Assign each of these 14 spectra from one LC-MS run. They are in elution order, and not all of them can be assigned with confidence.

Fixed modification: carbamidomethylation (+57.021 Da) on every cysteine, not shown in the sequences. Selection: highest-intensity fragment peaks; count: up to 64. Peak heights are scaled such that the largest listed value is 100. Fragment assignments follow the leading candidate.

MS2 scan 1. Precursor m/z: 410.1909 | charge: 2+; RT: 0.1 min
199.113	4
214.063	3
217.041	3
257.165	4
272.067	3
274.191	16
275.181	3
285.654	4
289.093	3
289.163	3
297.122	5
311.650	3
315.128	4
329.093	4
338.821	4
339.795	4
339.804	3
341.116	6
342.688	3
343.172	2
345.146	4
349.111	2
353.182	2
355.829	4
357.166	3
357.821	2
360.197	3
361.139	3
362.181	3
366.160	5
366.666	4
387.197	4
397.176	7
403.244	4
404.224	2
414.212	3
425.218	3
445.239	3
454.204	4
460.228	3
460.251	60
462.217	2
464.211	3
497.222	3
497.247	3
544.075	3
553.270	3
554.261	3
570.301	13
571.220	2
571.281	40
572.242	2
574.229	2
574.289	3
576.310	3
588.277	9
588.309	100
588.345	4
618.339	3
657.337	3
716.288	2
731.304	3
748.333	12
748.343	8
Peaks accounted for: b(2)-H2O 214.06, y(2)-NH3 257.17, y(2) 274.19, y(5)-H2O 2+ 285.65, QGE internal 315.13, y(6)-NH3 2+ 366.16, y(4) 460.25, y(5)-H2O 570.30, y(5)-NH3 571.28, y(5) 588.31, y(6)-NH3 731.30, y(6) 748.34
Assignment: ACQGEVR (secure, 98%)
Theoretical neutral mass: 818.3705 Da
Cleavages seen: 4 of 6
Species: Caulobacter vibrioides

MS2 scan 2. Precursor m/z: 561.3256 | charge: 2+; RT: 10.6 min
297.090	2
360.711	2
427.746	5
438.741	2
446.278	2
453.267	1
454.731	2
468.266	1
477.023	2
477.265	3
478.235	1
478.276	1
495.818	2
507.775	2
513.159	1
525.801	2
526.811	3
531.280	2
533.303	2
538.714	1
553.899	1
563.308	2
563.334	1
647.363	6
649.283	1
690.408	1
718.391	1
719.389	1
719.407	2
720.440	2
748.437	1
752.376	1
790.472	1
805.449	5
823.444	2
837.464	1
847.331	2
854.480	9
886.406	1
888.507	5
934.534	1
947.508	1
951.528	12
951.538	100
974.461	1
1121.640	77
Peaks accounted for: y(9) 2+ 427.75, y(11) 2+ 525.80, y(9)-NH3 837.46, y(9) 854.48, b(10) 888.51, y(10) 951.54, p 1121.64
Assignment: AVPPRPGAAASK (probable, 90%)
Theoretical neutral mass: 1120.6353 Da
Cleavages seen: 4 of 11
Species: Caulobacter vibrioides

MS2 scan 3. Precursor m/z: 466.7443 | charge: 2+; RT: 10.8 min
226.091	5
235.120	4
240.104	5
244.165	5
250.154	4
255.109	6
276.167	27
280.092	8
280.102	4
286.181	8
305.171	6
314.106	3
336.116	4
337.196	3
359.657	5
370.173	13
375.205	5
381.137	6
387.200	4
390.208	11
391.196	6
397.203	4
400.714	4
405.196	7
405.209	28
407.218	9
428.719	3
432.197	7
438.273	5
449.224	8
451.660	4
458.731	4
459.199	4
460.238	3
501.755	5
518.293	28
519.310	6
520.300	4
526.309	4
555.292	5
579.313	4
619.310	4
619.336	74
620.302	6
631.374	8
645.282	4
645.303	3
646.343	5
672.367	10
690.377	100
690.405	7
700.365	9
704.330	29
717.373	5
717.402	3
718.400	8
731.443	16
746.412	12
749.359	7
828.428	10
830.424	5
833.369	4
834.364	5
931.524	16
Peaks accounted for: y(2) 276.17, y(3)-H2O 387.20, y(7)-H2O 2+ 400.71, y(3) 405.21, y(4) 518.29, y(5) 619.34, y(6)-H2O 672.37, y(6) 690.38
Assignment: NQATIETR (secure, 99%)
Theoretical neutral mass: 931.4723 Da
Cleavages seen: 5 of 7
Species: Caulobacter vibrioides

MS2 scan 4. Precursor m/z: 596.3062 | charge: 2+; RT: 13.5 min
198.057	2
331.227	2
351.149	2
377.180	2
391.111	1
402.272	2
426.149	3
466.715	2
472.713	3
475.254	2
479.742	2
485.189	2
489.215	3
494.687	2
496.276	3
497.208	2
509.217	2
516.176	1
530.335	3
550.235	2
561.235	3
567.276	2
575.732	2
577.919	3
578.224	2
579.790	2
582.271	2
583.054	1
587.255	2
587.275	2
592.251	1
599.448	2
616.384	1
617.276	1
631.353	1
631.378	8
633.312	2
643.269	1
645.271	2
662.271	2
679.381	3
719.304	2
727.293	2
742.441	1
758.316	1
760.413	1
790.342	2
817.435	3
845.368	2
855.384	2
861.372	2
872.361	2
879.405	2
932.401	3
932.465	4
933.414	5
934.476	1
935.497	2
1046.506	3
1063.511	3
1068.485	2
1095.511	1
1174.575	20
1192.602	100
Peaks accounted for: y(3) 331.23, b(7)-H2O 2+ 351.15, y(4) 402.27, b(10) 2+ 466.72, y(6) 530.34, b(5) 561.24, y(7) 631.38, b(6) 662.27, b(7) 719.30, y(8) 760.41, b(8) 790.34, y(9) 817.44, b(9) 861.37, b(10) 932.40, y(10) 932.47, y(11) 1063.51
Assignment: KMDGETGAAAIK (secure, 99%)
Theoretical neutral mass: 1190.5965 Da
Cleavages seen: 10 of 11
Species: Caulobacter vibrioides

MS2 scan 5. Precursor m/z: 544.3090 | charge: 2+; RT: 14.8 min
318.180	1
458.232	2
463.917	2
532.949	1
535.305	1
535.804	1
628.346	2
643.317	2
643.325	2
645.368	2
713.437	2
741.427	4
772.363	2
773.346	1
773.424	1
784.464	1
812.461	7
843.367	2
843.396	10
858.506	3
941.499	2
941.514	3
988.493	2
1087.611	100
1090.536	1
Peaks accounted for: p-H2O 2+ 535.31, p-NH3 2+ 535.80, b(5) 628.35, a(6) 713.44, b(6) 741.43, a(7) 784.46, b(7) 812.46, y(7) 858.51, b(8) 941.50, p 1087.61
Assignment: TQLREIAEK (probable, 90%)
Theoretical neutral mass: 1086.6033 Da
Cleavages seen: 5 of 8
Species: Caulobacter vibrioides
Looks chimeric with: FVAEGQGEPR, 2+, precursor 545.27. Ions: b(3) 318.18, y(6) 643.32, y(7) 772.36, y(8) 843.40

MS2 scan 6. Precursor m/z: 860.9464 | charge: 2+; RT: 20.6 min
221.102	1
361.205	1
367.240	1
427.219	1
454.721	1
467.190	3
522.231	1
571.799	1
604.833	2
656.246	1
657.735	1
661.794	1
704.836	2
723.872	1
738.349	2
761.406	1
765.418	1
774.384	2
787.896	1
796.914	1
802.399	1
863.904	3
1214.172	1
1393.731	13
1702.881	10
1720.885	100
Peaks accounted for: y(3) 361.21, b(4) 467.19, b(13) 2+ 738.35, b(14) 2+ 787.90, p 1720.89
Assignment: EAEHTIRPIPTDDVK (probable, 90%)
Theoretical neutral mass: 1719.8792 Da
Cleavages seen: 4 of 14
Species: Caulobacter vibrioides

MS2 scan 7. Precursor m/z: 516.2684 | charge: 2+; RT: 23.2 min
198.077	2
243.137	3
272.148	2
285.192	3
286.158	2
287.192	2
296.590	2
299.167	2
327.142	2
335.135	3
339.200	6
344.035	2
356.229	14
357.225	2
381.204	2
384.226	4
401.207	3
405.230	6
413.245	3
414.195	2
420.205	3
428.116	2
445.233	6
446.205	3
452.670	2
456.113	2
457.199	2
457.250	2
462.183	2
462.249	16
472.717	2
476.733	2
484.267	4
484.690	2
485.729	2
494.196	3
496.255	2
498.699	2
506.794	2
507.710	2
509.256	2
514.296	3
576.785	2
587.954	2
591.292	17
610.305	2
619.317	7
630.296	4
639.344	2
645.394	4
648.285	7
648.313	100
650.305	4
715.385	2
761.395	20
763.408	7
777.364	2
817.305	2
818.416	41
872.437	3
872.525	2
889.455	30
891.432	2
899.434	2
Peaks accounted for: a(5) 356.23, y(7) 2+ 381.20, b(5) 384.23, y(8)-NH3 2+ 401.21, y(3) 405.23, y(9) 2+ 445.23, y(4) 462.25, y(5) 591.29, y(6)-H2O 630.30, y(6) 648.31, y(7) 761.40, y(8) 818.42, y(9)-NH3 872.44, y(9) 889.46
Assignment: AAAGIGEGMVR (secure, 99%)
Theoretical neutral mass: 1030.5230 Da
Cleavages seen: 7 of 10
Species: Caulobacter vibrioides

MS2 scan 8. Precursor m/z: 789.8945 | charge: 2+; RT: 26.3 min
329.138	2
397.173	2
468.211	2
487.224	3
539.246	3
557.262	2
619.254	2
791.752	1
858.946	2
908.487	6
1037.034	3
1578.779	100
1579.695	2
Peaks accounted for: b(9)-H2O 2+ 487.22, b(5) 619.25, p 1578.78
Assignment: REMSDATSIAAGELK (uncertain, 60%)

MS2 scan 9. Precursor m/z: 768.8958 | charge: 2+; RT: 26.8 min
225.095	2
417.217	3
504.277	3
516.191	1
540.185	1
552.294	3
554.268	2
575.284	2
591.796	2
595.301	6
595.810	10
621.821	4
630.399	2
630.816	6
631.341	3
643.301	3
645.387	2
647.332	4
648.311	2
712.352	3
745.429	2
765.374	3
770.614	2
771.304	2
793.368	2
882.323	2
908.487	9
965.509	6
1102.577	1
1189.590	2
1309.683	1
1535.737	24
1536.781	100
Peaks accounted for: b(4)-H2O 417.22, b(5)-H2O 554.27, y(11) 2+ 595.30, y(12)-H2O 2+ 621.82, y(6) 630.40, y(12) 2+ 630.82, y(13) 2+ 712.35, y(7) 745.43, y(8) 908.49, y(9) 965.51, y(10) 1102.58, y(11) 1189.59, p 1536.78
Assignment: IYASHGYDVALTAR (secure, 99%)
Theoretical neutral mass: 1535.7732 Da
Cleavages seen: 8 of 13
Species: Caulobacter vibrioides

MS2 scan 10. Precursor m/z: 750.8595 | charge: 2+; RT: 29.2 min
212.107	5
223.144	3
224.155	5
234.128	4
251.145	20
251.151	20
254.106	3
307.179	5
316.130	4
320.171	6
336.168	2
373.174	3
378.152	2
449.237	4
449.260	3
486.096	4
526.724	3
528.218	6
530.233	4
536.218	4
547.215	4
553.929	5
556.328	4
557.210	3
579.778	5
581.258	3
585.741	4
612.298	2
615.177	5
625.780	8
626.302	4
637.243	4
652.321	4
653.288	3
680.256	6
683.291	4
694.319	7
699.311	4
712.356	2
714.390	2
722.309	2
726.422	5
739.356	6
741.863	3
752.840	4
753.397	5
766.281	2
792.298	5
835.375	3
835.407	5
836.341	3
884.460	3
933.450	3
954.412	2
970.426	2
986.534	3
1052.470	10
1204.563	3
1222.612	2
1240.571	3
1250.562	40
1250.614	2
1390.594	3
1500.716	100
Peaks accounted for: b(2) 251.15, HPT internal 336.17, LCFD internal 536.22, y(5) 581.26, y(11) 2+ 625.78, y(12) 2+ 694.32, p-H2O 2+ 741.86, y(9) 1052.47, y(11) 1250.56, p 1500.72
Assignment: LHPTPTLCFDGDK (probable, 90%)
Theoretical neutral mass: 1499.7079 Da
Cleavages seen: 4 of 12
Species: Caulobacter vibrioides

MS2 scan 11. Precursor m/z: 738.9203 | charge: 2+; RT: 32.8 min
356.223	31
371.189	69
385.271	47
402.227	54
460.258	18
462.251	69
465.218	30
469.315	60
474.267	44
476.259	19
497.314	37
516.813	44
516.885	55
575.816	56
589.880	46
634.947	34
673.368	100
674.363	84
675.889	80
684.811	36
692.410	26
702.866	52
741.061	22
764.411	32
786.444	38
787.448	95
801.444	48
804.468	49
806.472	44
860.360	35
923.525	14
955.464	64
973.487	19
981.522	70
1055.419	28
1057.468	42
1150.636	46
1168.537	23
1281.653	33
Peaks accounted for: IGEA internal 371.19, y(9) 2+ 462.25, a(6) 469.32, b(6) 497.31, y(12) 2+ 575.82, y(7) 673.37, y(8) 786.44, b(9) 804.47, y(12) 1150.64
Assignment: AGVVGLGHIGEAVAAR (probable, 90%)
Theoretical neutral mass: 1475.8209 Da
Cleavages seen: 5 of 15
Species: Caulobacter vibrioides

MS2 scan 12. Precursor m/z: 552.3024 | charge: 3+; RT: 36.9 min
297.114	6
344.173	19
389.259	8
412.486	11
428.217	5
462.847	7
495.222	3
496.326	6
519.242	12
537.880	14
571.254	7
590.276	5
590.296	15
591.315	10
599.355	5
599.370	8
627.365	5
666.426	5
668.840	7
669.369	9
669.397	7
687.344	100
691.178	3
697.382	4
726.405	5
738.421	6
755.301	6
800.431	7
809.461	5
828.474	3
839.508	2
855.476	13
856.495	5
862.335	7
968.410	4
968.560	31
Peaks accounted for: y(7) 2+ 344.17, EVQA internal 428.22, y(6) 590.30, b(6) 669.40, y(7) 687.34, y(8) 800.43, b(7) 855.48, b(8) 968.56
Assignment: KIEVQAWLPASDAAR (probable, 90%)
Theoretical neutral mass: 1653.8839 Da
Cleavages seen: 4 of 14
Species: Caulobacter vibrioides

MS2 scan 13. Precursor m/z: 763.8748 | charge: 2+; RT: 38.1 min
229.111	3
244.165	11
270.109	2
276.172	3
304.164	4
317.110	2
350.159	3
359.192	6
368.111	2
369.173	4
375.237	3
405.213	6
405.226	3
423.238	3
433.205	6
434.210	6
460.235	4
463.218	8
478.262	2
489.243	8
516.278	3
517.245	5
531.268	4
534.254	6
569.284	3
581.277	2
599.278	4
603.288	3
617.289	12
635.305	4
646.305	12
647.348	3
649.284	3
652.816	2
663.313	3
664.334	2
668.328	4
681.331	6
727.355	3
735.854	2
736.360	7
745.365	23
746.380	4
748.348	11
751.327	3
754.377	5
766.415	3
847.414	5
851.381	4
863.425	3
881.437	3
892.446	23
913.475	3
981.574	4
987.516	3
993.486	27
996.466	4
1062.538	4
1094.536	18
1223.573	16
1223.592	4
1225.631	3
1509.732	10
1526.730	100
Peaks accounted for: y(2) 244.17, a(3) 276.17, b(3) 304.16, y(3) 359.19, a(4) 405.21, b(4) 433.21, y(4) 460.24, TFVD internal 463.22, y(5) 531.27, b(5) 534.25, y(11)-H2O 2+ 603.29, b(6)-H2O 617.29, b(6) 635.31, y(6) 646.31, y(12)-H2O 2+ 652.82, y(13)-H2O 2+ 681.33, y(7)-H2O 727.36, y(7) 745.37, b(8)-H2O 863.43, b(8) 881.44, y(8) 892.45, y(9) 993.49, b(9) 996.47, y(10) 1094.54, y(11) 1223.57, p 1526.73
Assignment: FGVETTFVDATDPK (secure, 99%)
Theoretical neutral mass: 1525.7300 Da
Cleavages seen: 10 of 13
Species: Caulobacter vibrioides

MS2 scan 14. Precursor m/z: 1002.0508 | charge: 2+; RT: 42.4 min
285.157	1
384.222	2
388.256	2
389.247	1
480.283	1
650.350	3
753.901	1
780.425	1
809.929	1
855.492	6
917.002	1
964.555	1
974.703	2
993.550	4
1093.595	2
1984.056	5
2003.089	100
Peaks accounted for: b(3) 285.16, b(4) 384.22, y(4) 388.26, b(5)-NH3 480.28, b(7)-H2O 650.35, y(15) 2+ 753.90, y(9) 855.49, y(18) 2+ 917.00, p-NH3 2+ 993.55, y(11) 1093.60, p 2003.09
Assignment: GLNVLNGELTHPAVAEALGK (probable, 90%)
Theoretical neutral mass: 2002.0847 Da
Cleavages seen: 7 of 19
Species: Caulobacter vibrioides

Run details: The sample was sourced from Caulobacter vibrioides NA1000. Sample conditions: strain: NA1000; medium: PYE. The protease here was trypsin. MS instrument: timsTOF Pro.